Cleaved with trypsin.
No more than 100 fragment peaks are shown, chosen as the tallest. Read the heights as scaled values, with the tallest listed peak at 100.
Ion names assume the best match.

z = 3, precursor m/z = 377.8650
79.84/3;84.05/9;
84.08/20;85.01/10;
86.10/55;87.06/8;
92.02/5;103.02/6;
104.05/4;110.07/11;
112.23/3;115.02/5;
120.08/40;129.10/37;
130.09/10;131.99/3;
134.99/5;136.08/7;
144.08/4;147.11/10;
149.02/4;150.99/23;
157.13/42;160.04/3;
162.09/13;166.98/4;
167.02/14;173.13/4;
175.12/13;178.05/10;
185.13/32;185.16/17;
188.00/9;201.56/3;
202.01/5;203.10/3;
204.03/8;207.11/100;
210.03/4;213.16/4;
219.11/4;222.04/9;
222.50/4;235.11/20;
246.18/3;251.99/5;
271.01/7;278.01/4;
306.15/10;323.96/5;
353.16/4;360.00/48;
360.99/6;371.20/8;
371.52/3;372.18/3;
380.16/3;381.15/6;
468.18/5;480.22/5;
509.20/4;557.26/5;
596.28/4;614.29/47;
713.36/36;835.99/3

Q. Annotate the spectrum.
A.
147.11 → y1 +K
371.20 → y3 +HS
557.26 → y5 +GE
614.29 → y6 +G
713.36 → y7 +V
235.11 → b2 +SF
306.15 → b3 +A
129.10 → y1-H2O
130.09 → y1-NH3
596.28 → y6-H2O
207.11 → a2
157.13 → int. AL-CO
185.13 → int. AL
185.16 → int. LV-CO
213.16 → int. LV
219.11 → int. FA
381.15 → int. GGEH
84.05 → imm. E-H2O
84.08 → imm. K-NH3
86.10 → imm. L/I
110.07 → imm. H
120.08 → imm. F

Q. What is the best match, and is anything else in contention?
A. SFALVGGEHSK - 0.99

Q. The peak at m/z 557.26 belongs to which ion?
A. m/z 557.26 is identified as y5, representing the last 5 residues (GEHSK), charge 1+.